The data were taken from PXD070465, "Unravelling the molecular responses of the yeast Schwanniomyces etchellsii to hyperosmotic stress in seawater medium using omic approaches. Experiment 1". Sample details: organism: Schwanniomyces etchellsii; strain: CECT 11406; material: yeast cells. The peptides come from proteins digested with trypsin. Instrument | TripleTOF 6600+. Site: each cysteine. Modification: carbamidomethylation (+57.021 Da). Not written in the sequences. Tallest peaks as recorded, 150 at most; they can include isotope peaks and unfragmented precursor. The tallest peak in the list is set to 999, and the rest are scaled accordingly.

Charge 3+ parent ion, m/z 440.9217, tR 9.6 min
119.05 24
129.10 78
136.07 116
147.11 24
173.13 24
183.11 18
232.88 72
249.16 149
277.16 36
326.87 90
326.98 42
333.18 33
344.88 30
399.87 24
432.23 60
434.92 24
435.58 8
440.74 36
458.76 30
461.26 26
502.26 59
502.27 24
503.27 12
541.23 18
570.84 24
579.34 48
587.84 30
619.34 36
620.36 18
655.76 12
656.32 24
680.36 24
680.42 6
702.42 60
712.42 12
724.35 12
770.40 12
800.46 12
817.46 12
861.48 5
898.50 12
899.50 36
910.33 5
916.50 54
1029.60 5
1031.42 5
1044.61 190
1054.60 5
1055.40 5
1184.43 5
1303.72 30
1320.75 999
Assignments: 147.11 (y1) | 333.18 (y3) | 461.26 (y4) | 702.42 (y6) | 916.50 (y8) | 458.76 (y8++) | 1044.61 (y9) | 579.34 (y10++) | 277.16 (b2) | 619.34 (b5) | 587.84 (b10++) | 129.10 (y1-H2O) | 898.50 (y8-H2O) | 899.50 (y8-NH3) | 570.84 (y10-NH3++) | 249.16 (a2) | 434.92 (precursor-H2O+++) | 1320.75 (precursor) | 136.07 (imm. Y)
Suggested sequence: YLKVDLQKGEK [0.99]
Mods: none | Chemical formula: C60H101N15O18 | Calculated mass: 1319.7449 Da | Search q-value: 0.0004 | Observed mass: 1319.743 Da | Order taken from the database: V4-D5, L6-Q7, G9-E10